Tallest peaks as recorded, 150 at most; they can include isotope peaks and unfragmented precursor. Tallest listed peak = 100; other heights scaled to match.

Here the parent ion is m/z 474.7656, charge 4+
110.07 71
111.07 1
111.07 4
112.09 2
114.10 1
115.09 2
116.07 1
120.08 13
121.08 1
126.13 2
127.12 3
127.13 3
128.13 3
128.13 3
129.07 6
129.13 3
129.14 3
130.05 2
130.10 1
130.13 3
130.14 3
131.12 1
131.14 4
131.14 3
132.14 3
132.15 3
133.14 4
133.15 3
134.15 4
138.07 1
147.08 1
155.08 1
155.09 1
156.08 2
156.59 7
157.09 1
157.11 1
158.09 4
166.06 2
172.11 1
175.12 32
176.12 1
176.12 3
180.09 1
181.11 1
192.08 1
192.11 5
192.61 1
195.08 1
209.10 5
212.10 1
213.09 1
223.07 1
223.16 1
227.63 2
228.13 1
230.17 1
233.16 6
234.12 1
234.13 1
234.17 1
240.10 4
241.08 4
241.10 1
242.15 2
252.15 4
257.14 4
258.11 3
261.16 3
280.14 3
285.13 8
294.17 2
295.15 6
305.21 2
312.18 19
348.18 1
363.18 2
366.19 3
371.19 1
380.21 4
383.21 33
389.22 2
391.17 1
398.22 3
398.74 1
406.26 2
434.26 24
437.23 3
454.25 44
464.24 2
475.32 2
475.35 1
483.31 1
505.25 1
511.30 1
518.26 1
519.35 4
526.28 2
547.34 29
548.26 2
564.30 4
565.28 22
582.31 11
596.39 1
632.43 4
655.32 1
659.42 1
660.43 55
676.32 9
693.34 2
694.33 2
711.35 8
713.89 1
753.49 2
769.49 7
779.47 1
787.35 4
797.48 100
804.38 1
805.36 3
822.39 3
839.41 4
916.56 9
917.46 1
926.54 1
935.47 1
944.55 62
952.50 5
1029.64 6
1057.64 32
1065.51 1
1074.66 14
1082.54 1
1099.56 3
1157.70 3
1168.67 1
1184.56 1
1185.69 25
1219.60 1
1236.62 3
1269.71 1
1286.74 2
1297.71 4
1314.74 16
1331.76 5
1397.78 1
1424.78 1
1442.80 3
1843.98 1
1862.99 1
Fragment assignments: 797.48 b4, 110.07 H immonium, 944.55 b5, 660.43 b3, 454.25 y4, 383.21 y3, 175.12 y1, 1057.64 b6, 547.34 b2, 1185.69 b7, 434.26 b1, 565.28 y5-NH3, 312.18 y2, 1314.74 b8, 120.08 F immonium, 582.31 y5, 916.56 a5, 285.13 internal HF, 711.35 y6, 769.49 a4, 156.59 y2(2+), 1029.64 a6, 233.16 internal FL-CO, 295.15 y2-NH3, 192.11 y3(2+), 952.50 y8, 209.10 internal AH, 240.10 internal QE-H2O, 257.14 internal HF-CO, 111.07 H immonium iso1, 131.14 reporter ion, 1297.71 b8-NH3, 839.41 y7, 158.09 y1-NH3, 519.35 a2, 133.14 reporter ion, 134.15 reporter ion, 632.43 a3, 1157.70 a7, 1442.80 b9, 822.39 y7-NH3, 132.14 reporter ion, 437.23 y4-NH3, 133.15 reporter ion, 132.15 reporter ion, 366.19 y3-NH3, 1236.62 y10, 258.11 internal QE, 131.14 reporter ion, 130.13 reporter ion, 128.13 reporter ion, 128.13 reporter ion, 398.22 internal IHF, 1099.56 y9, 130.14 reporter ion, 129.14 reporter ion, 261.16 internal FL, 127.12 reporter ion, 127.13 reporter ion, 129.13 reporter ion, 176.12 y1 iso1, 280.14 internal AAH, 305.21 intact tag, 1286.74 a8, 693.34 y6-H2O, 126.13 reporter ion, 227.63 y4(2+), 526.28 internal HFLQ, 242.15 internal LQ, 294.17 y2-H2O, 694.33 y6-NH3, 389.22 internal FLQ, 406.26 a1, 112.09 R-NH3 immonium, 157.11 y1-H2O, 935.47 y8-NH3, 1219.60 y10-NH3, 192.61 y3(2+) iso1, 371.19 internal LQE, 157.09 y2(2+) iso1, 181.11 internal AH-CO, 121.08 F immonium iso1, 511.30 internal IIHF, 234.17 internal FL-CO iso1, 1082.54 y9-NH3, 1168.67 b7-NH3, 228.13 y4(2+) iso1, 241.10 internal QE-H2O iso1, 779.47 b4-H2O, 926.54 b5-H2O, 518.26 internal FLQE, 1424.78 b9-H2O
Peptide: [+304.2071]-EIIHFLQEQAAHR
ID confidence: 99%
Mods: a TMTpro tag on the N-terminus | Formula: C79[13C]7H135N23[15N]2O23 | Precursor mass error: -0.3 ppm | Matched intensity: 88% | Protein: peptidylprolyl isomerase (FKBP3, A0A9F2WH50) | Residues: 22-34 | Species: Python bivittatus | Order not shown by the fragments: none

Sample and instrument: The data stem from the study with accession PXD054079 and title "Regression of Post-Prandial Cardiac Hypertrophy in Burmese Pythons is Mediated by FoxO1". The sample was obtained from Python bivittatus. Sample conditions: material: heart ventricle tissue; mixed: pooled feeding timepoints (TMT multiplex). Digested with trypsin. For these measurements the instrument was Q Exactive HF-X. Fragments with a clear isotope pattern were recalculated as singly charged ions.